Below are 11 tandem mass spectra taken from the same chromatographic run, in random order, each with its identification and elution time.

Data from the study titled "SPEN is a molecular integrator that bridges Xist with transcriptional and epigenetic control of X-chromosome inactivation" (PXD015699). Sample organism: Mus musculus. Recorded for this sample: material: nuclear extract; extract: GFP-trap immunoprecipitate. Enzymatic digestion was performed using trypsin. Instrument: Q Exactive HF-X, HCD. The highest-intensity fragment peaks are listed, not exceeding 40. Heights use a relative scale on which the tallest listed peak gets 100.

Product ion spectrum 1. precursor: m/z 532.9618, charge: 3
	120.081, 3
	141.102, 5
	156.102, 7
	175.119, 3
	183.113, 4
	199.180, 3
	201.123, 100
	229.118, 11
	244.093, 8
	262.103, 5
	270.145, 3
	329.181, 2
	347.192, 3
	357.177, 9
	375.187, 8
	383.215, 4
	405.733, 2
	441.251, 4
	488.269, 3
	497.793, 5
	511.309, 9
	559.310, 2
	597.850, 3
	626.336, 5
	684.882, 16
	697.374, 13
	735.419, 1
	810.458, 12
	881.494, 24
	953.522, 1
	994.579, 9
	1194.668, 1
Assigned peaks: {"a2": 201.12, "y8": 881.49, "y13^2": 684.88, "y6": 697.37, "y7": 810.46, "b2": 229.12, "y9": 994.58, "y4": 511.31, "int SSS-H2O": 244.09, "int ISSS": 375.19, "y5": 626.34, "int SSS": 262.10, "y9^2": 497.79, "y3": 383.22, "y8^2": 441.25, "y1": 175.12, "y11^2": 597.85, "y7^2": 405.73, "b10-H2O": 953.52}
Peptide call: DISSSLIALADKHAR 99%
RT: 59.5 min

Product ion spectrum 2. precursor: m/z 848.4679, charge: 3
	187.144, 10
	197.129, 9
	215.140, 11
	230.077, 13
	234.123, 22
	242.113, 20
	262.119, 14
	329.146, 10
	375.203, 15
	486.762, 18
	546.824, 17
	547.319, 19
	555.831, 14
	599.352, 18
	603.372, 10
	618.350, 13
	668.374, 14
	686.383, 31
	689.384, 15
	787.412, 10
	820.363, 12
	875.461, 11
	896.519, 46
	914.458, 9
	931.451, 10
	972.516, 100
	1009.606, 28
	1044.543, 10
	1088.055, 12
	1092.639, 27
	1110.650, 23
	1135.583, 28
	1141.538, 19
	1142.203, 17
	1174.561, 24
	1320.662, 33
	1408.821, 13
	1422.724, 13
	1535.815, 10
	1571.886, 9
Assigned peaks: {"y9": 972.52, "b8": 896.52, "y12": 1320.66, "b6": 686.38, "y10": 1135.58, "b9": 1009.61, "b10-H2O": 1092.64, "b10": 1110.65, "b5": 599.35, "y9^2": 486.76, "b10-H2O^2": 546.82, "y7": 689.38, "b10^2": 555.83, "b6-H2O": 668.37, "b13": 1408.82, "y6": 618.35, "y8": 875.46, "int LT": 215.14, "int LT-CO": 187.14, "b11-H2O^2": 603.37, "int LT-H2O": 197.13, "b14": 1571.89}
Peptide call: RSELLSPLLTLGQYPWAASLAEK 99%
RT: 93.2 min

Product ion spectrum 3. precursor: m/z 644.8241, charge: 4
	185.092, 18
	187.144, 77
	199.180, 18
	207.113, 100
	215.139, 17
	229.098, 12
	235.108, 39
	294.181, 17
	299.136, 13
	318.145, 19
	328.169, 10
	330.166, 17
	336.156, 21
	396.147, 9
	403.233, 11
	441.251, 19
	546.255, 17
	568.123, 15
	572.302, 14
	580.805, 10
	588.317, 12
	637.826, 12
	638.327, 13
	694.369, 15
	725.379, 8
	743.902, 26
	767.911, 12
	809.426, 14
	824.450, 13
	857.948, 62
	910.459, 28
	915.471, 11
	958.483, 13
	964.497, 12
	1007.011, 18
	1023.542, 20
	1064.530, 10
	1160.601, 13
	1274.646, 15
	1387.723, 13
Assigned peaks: {"a2": 207.11, "int TI-CO": 187.14, "y14^2": 857.95, "b2": 235.11, "y7": 910.46, "y12^2": 743.90, "b3": 336.16, "y8": 1023.54, "b3-H2O": 318.15, "y3": 441.25, "y17^2": 1007.01, "int PS": 185.09, "b5-H2O": 546.26, "int TID": 330.17, "int TI": 215.14, "y2": 294.18, "y11^2": 694.37, "y10": 1274.65, "y13^2": 809.43, "y14^3": 572.30, "int PSN": 299.14, "y9": 1160.60, "y10^2 M+1": 638.33, "y11": 1387.72, "y16^2": 958.48, "y10^2": 637.83, "y4": 588.32, "y18^2": 1064.53, "int PMV": 328.17, "y9^2": 580.81, "y5": 725.38}
Peptide call: AYTIDPSNPMVLNHLANHFFFK 99%
RT: 79.0 min

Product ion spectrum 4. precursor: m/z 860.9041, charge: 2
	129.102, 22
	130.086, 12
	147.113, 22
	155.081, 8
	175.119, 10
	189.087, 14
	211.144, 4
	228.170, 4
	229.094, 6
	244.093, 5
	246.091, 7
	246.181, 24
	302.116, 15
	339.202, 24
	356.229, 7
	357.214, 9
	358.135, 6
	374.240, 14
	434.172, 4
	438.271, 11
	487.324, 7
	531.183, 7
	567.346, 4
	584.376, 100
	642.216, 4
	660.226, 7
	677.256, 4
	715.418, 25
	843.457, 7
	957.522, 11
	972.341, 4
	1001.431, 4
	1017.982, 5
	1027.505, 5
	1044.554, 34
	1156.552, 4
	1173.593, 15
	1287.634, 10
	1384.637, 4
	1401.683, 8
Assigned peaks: {"y5": 584.38, "y9": 1044.55, "y6": 715.42, "int PLQ": 339.20, "y2": 246.18, "y1-H2O": 129.10, "y1": 147.11, "y10": 1173.59, "b3-H2O": 302.12, "b2": 189.09, "y3": 374.24, "y1-NH3": 130.09, "y8": 957.52, "int PLQV": 438.27, "y11": 1287.63, "y3-NH3": 357.21, "y12": 1401.68, "y3-H2O": 356.23, "int MN": 246.09, "b5-NH3": 531.18, "y4": 487.32, "b6-NH3": 660.23, "int NN": 229.09, "int NNE": 358.14, "int NE": 244.09, "b6": 677.26, "b4": 434.17, "y5-NH3": 567.35, "y2-H2O": 228.17, "int PL": 211.14}
Peptide call: TSMNNESNQMPLQVK 99%
RT: 44.1 min

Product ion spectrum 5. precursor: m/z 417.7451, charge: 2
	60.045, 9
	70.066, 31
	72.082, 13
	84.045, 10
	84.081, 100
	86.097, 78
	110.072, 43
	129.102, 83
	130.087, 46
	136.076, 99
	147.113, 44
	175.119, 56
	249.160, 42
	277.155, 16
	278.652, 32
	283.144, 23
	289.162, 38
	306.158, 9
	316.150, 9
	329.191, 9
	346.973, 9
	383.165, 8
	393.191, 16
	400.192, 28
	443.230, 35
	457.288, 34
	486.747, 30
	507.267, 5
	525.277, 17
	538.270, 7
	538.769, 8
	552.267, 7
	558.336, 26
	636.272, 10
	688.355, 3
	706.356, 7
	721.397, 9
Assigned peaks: {"imm(K-NH3)": 84.08, "imm(Y)": 136.08, "y1-H2O": 129.10, "imm(L/I)": 86.10, "y1-NH3": 130.09, "y1": 147.11, "a2": 249.16, "y4": 457.29, "imm(P)": 70.07, "y5": 558.34, "b2": 277.16, "y6": 721.40}
Peptide call: IYTPGRK 95%
RT: 19.7 min

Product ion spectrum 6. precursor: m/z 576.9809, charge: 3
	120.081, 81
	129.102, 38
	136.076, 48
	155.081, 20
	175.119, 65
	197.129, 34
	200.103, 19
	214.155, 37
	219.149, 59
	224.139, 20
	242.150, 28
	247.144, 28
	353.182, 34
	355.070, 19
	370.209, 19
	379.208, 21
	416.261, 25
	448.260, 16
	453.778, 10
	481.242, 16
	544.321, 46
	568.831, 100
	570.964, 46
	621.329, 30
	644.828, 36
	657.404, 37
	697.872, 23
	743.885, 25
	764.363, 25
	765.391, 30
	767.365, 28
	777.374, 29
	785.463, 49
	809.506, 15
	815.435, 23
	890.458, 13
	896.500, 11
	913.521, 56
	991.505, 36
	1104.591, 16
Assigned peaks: {"imm(F)": 120.08, "a2": 219.15, "y1-H2O": 129.10, "y8": 991.51, "y10^2": 621.33, "y6": 777.37, "b2": 247.14, "y13^2": 815.44, "int IQH": 379.21, "y9": 1104.59, "y7": 890.46}
Peptide call: VFIQHITLSEEERK 99%
Likely co-fragmented peptide: QLQQLQQLR, 2+, precursor 577.84. Ions: y1 175.12, b2 242.15, b3 370.21, y3 416.26, y4 544.32, y5 657.40, y6 785.46, y7 913.52
RT: 39.9 min

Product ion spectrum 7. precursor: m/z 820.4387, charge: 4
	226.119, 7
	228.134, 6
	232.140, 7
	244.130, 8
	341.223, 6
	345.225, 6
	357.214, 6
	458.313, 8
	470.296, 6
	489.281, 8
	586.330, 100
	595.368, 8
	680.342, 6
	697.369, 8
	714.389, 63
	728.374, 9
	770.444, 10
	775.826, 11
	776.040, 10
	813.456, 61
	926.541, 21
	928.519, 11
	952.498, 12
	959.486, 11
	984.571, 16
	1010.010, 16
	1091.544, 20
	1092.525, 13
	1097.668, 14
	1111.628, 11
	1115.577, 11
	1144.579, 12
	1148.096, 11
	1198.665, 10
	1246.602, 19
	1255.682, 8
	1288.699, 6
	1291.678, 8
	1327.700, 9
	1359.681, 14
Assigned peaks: {"y18^2": 1091.54, "y10": 1246.60, "b9": 984.57, "y17^2": 1010.01, "b10": 1097.67, "y11": 1359.68, "y8": 952.50, "y16^2": 959.49, "y9": 1115.58, "y19^2": 1148.10, "b7": 770.44, "y12-NH3^2": 728.37, "b2": 244.13, "y4": 458.31, "y5": 595.37, "y2": 232.14, "b2-H2O": 226.12, "b4": 470.30, "y3": 345.23, "y11^2": 680.34, "b3": 357.21}
Peptide call: KDLITQATLLYTMADKIIMYDQNHLLGR 99%
RT: 98.8 min

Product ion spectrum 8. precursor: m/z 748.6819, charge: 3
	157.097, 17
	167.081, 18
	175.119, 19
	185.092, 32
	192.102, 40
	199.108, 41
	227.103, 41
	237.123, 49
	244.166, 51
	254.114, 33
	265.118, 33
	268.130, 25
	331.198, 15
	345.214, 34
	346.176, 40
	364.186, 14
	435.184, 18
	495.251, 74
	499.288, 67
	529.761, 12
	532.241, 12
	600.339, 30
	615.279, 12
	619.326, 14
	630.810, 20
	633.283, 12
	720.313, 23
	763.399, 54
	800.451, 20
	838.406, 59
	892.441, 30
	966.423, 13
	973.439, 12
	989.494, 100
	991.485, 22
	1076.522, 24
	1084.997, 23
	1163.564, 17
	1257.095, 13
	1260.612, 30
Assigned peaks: {"y9": 989.49, "y9^2": 495.25, "y5": 499.29, "y7": 763.40, "y2": 244.17, "a2": 237.12, "int TP": 199.11, "int PE": 227.10, "b2": 265.12, "int SP": 185.09, "y8": 892.44, "y12": 1260.61, "y6": 600.34, "y10": 1076.52, "y12^2": 630.81, "int SP-H2O": 167.08, "y3-H2O^2": 157.10, "y11": 1163.56, "y3": 331.20, "b9-H2O": 966.42, "y10-H2O^2": 529.76, "b5-H2O": 532.24}
Peptide call: YTPTSPSYSPSSPEYTPASPK 99%
RT: 49.2 min

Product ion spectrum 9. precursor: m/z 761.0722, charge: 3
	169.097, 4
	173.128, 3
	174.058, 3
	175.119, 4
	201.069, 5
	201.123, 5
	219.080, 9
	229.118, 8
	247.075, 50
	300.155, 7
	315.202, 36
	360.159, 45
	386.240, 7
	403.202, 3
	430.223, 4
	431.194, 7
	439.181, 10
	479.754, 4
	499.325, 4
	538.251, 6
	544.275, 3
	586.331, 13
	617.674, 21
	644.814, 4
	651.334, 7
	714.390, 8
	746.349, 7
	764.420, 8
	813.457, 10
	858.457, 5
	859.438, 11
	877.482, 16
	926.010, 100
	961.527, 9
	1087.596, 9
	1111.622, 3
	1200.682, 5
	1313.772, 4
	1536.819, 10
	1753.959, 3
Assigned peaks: {"y17^2": 926.01, "b2": 247.08, "b3": 360.16, "y3": 315.20, "y16^2": 877.48, "int PPED": 439.18, "y10": 1087.60, "y18^2": 961.53, "a2": 219.08, "int DL": 229.12, "y4": 386.24, "int PPEDVL": 651.33, "int DLA": 300.16, "b4": 431.19, "int PPEDV": 538.25, "y11": 1200.68, "y8": 858.46, "y2-NH3": 201.12, "y12": 1313.77, "int AP": 169.10, "y5": 499.33, "a4": 403.20, "y16": 1753.96}
Peptide call: MDLAPPEDVLLTKETELAPAK 99%
RT: 73.3 min

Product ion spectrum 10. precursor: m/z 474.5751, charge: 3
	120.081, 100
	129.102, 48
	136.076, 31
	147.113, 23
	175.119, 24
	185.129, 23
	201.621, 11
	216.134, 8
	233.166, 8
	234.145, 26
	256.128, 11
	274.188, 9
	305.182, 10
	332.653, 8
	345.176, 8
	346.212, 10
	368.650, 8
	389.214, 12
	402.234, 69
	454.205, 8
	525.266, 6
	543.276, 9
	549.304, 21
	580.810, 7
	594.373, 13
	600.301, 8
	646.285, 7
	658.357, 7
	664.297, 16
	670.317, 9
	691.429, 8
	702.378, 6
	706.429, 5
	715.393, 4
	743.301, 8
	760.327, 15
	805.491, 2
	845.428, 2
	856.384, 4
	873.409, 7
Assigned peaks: {"imm(F)": 120.08, "y4": 402.23, "y1-H2O": 129.10, "y2": 234.15, "y1": 147.11, "y5": 549.30, "b7": 760.33, "y4^2": 201.62, "int PAS": 256.13, "y3": 305.18, "b5": 543.28, "y2-H2O": 216.13, "b3": 345.18, "b7-NH3": 743.30, "b6": 646.29, "b8": 873.41, "b5-H2O": 525.27, "b8-NH3": 856.38}
Peptide call: KESPTCNLFPASK 99%
RT: 39.0 min

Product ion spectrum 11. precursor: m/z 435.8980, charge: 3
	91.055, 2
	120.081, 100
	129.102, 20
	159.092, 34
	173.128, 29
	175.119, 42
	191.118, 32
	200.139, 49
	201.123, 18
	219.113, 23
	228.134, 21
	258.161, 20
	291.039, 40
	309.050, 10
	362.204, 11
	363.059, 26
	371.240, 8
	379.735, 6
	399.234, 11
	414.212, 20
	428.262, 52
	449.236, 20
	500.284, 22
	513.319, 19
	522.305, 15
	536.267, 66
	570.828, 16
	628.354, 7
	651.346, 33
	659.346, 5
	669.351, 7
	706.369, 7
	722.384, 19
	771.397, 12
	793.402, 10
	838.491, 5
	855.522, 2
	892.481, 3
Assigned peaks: {"y5": 536.27, "a2": 200.14, "imm(W)": 159.09, "b2": 228.13, "y1-H2O": 129.10, "b3": 414.21, "y4": 449.24, "y3": 362.20, "y8": 793.40, "y7": 706.37, "y9": 892.48}
Peptide call: NIWVSGLSSNTK 99%
RT: 52.3 min